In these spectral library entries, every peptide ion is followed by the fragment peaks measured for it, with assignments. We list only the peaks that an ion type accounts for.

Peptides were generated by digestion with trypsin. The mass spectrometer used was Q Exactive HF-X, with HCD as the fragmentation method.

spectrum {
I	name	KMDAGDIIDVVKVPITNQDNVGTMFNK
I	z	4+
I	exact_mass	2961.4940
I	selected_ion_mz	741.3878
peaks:
  1157.605|237 = b11
  1084.060|85 = b20²⁺
  1075.565|68 = b20-NH3²⁺
  1058.535|166 = b10
  1025.486|208 = y9
  959.453|234 = b9
  910.455|203 = y8
  848.478|174 = b16²⁺
  844.432|115 = b8
  797.958|174 = b15²⁺
  796.412|169 = y7
  731.347|401 = b7
  697.342|999 = y6
  692.889|402 = b13²⁺
  684.378|67 = b13-NH3²⁺
  679.333|71 = y6-H2O
  640.319|103 = y5
  618.260|167 = b6
  539.274|129 = y4
  408.229|209 = y3
  261.159|228 = y2
  228.175|86 = int. VK
  211.146|68 = int. PI
  183.151|96 = int. PI-CO
  147.115|166 = y1
  130.088|77 = y1-NH3
  129.104|743 = y1-H2O
  120.083|164 = imm F
  104.054|68 = imm M
  101.072|114 = imm Q
}
How sure: confident, 99%